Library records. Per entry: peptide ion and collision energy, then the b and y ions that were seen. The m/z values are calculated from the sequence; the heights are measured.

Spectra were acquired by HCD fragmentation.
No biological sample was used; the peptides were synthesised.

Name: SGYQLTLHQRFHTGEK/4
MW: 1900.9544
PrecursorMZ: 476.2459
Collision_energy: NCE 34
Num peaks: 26
145.061 37 b2
147.113 52 y1
276.155 12 y2
308.124 8 b3
333.177 25 y3
380.528 11 y9 3+
418.223 6 y10 3+
434.225 35 y4
437.730 4 y7 2+
451.906 15 y11 3+
489.600 17 y12 3+
501.759 30 y8 2+
532.286 5 y13 3+
570.289 73 y9 2+
571.283 15 y5
586.641 4 y14 3+
626.831 47 y10 2+
666.346 5 b11 2+
677.355 96 y11 2+
718.352 8 y6
733.897 100 y12 2+
763.398 5 b7
797.926 32 y13 2+
874.453 11 y7
1002.512 15 y8
1139.570 9 y9

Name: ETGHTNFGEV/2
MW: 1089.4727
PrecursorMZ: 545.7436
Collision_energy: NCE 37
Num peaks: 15
118.086 100 y1
231.098 3 b2
247.129 4 y2
304.150 3 y3
320.638 2 b6 2+
394.172 2 b7 2+
422.683 1 b8 2+
425.178 24 b4
487.204 1 b9 2+
526.226 17 b5
640.269 25 b6
787.337 11 b7
844.358 30 b8
860.390 1 y8
973.401 9 b9

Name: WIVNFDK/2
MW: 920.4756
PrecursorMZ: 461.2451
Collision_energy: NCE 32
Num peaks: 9
147.113 16 y1
262.140 27 y2
300.171 12 b2
399.239 2 b3
409.208 38 y3
513.282 1 b4
523.251 43 y4
622.320 100 y5
735.404 70 y6

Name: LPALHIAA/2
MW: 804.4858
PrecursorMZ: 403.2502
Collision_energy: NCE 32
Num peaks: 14
161.092 49 y2
211.144 11 b2
266.666 87 b5 2+
274.176 6 y3
282.181 16 b3
346.708 86 y7 2+
358.726 1 b7 2+
395.265 5 b4
411.235 27 y4
524.319 13 y5
532.324 100 b5
595.356 22 y6
645.408 2 b6
692.409 25 y7

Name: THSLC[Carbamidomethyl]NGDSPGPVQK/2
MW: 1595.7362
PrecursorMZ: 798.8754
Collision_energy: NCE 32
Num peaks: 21
147.113 7 y1
239.114 100 b2
275.171 14 y2
326.146 30 b3
374.240 2 y3
439.230 7 b4
471.293 13 y4
528.314 10 y5
599.261 6 b5
625.367 49 y6
712.399 31 y7
748.352 15 y14 2+
827.426 2 y8
884.447 10 y9
972.384 17 b9
998.490 13 y10
1126.458 12 b11
1158.521 25 y11
1271.605 15 y12
1322.579 12 b13
1358.637 58 y13

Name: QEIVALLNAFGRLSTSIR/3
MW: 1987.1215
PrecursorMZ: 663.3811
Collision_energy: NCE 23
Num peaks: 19
175.119 1 y1
258.108 17 b2
371.193 11 b3
445.264 4 y8 2+
470.261 4 b4
476.283 1 y4
518.799 5 y9 2+
541.298 1 b5
554.317 4 y10 2+
563.315 3 y5
611.339 25 y11 2+
654.382 3 b6
667.881 62 y12 2+
676.399 1 y6
724.423 50 y13 2+
759.941 100 y14 2+
809.475 52 y15 2+
866.017 40 y16 2+
930.539 3 y17 2+

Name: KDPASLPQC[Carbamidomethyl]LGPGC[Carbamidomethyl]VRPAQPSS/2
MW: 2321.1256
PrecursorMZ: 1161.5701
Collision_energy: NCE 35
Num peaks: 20
244.129 83 b2
290.135 20 y3
341.182 9 b3
412.219 20 b4
499.251 31 b5
586.283 9 y6
612.335 83 b6
742.384 21 y7
841.453 16 y8
855.906 24 y16 2+
1001.483 11 y9
1017.006 13 b19 2+
1040.009 11 y20 2+
1058.505 6 y10
1155.557 49 y11
1167.583 6 b11
1212.579 100 y12
1325.663 24 y13
1485.694 20 y14
1710.805 20 y16

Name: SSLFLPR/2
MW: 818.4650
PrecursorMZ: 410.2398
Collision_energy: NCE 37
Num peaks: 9
175.071 14 b2
175.119 27 y1
272.172 39 y2
288.155 1 b3
323.208 1 y5 2+
385.256 38 y3
532.324 100 y4
645.408 28 y5
732.440 4 y6

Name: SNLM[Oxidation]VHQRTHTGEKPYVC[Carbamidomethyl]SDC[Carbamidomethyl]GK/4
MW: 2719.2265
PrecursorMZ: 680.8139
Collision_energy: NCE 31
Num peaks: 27
147.113 28 y1
202.082 92 b2
204.134 21 y2
315.166 23 b3
364.165 75 y3
462.202 27 b4
543.223 70 y9 2+
545.939 10 b14 3+
566.224 35 y5
632.289 29 y16 3+
632.644 30 b16 3+
661.325 33 b11 2+
665.667 20 b17 3+
671.792 23 y11 2+
674.976 39 y17 3+
720.662 72 y18 3+
726.255 100 y6
750.827 36 y13 2+
753.685 57 y19 3+
754.357 61 b13 2+
786.364 50 b20 3+
802.696 60 y20 3+
818.405 59 b14 2+
825.323 59 y7
840.391 41 y21 3+
988.386 21 y8
1085.439 51 y9